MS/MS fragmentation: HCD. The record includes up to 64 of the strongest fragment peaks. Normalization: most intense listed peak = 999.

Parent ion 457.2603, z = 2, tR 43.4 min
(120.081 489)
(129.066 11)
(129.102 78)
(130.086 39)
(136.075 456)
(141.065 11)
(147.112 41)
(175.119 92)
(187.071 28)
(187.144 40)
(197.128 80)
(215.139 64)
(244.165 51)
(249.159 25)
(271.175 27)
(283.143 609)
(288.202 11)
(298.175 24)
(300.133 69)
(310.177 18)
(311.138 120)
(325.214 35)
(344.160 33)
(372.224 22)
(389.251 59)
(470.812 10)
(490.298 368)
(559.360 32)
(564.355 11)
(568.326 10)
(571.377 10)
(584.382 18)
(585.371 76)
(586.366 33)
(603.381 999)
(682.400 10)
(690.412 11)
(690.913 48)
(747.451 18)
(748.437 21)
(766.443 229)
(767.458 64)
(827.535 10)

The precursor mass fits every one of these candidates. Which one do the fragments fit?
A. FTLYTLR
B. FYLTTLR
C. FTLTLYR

B; FYLTTLR. Per candidate, the matched b and y ions number 4 for A, 7 for B and 2 for C.

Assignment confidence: 99%
Fragment ions: 120.081 -> imm(F), 136.075 -> imm(Y), 175.119 -> y(1), 187.144 -> internal LT-CO, 197.128 -> internal LT-H2O, 215.139 -> internal LT, 271.175 -> y(2)-NH3, 283.143 -> a(2), 288.202 -> y(2), 311.138 -> b(2), 372.224 -> y(3)-NH3, 389.251 -> y(3), 490.298 -> y(4), 585.371 -> y(5)-H2O, 603.381 -> y(5), 748.437 -> y(6)-H2O, 766.443 -> y(6)